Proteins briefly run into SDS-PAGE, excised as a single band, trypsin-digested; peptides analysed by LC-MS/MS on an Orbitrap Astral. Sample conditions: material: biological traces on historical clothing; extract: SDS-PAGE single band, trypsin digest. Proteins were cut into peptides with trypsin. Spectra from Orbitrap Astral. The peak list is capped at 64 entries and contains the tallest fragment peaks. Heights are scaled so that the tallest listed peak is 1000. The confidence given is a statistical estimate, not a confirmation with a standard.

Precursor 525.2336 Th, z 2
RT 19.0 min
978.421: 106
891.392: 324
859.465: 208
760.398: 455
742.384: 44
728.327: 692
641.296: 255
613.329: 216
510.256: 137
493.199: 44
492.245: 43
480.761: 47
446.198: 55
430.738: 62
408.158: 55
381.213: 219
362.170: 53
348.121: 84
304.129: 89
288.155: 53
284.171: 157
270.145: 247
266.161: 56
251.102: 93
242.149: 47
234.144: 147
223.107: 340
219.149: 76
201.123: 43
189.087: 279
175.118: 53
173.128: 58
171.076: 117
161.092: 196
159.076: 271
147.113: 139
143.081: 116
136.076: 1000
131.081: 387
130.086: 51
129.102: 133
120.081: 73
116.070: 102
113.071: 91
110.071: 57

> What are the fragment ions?
147.113 (y1 +K), 234.144 (y2 +S), 381.213 (y3 +F), 510.256 (y4 +E), 641.296 (y5 +M), 728.327 (y6 +S), 891.392 (y7 +Y), 446.198 (y7++), 978.421 (y8 +S), 159.076 (b2 +AS), 129.102 (y1-H2O), 130.086 (y1-NH3), 492.245 (y4-H2O), 304.129 (b3-H2O), 131.081 (a2), 223.107 (int SY-CO), 251.102 (int SY), 348.121 (int SME), 408.158 (int MEF), 120.081 (imm F), 136.076 (imm Y)

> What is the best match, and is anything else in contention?
ASYSMEFSK
ID confidence: secure
Alternative assignments: none

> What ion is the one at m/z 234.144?
Ion: y2. m/z: 234.144. Corresponds to the last 2 residues (SK), charge 1+.

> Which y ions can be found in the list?
y1, y2, y3, y4, y5, y6, y7 and y8.

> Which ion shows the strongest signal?
m/z 136.076 is due to imm Y, that is, the immonium ion of tyrosine.

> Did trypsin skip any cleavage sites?
Missed cleavages: none.